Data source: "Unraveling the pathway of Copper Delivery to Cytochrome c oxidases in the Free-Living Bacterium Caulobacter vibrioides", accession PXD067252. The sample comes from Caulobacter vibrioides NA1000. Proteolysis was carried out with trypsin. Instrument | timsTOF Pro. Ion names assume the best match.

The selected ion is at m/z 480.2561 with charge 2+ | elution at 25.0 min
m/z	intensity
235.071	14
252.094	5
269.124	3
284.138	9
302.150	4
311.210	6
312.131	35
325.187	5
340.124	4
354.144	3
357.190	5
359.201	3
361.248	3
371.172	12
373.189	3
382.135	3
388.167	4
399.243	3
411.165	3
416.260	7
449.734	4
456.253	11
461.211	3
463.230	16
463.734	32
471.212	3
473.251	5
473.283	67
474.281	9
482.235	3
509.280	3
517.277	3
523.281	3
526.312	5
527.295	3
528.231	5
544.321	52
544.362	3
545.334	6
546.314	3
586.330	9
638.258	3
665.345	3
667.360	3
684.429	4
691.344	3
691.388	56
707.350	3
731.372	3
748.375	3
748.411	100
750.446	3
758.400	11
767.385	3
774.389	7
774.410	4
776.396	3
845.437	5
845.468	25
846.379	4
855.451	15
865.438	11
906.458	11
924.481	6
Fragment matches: y3 +QLR at 416.260, y4 +G at 473.283, y5 +A at 544.321, y6 +F at 691.388, y7 +G at 748.411, y8 +P at 845.468, b3 +NPG at 269.124, y4-NH3 at 456.253, y5-NH3 at 527.295, b8-H2O at 767.385, internal PGF at 302.150
Sequence: NPGFAGQLR (very high, 99%)
Calculated monoisotopic mass: 958.4985 Da
Mass error: -0.9 ppm
Intensity explained: 49%
Neutral mass: 958.498 Da
Order not shown by the fragments: Q7-R9
Probable second peptide in the scan: LAGMINSPR (2+, m/z 479.76): y3 at 359.201, b4 at 373.189, y4 at 473.251, y5 at 586.330, y7 at 774.389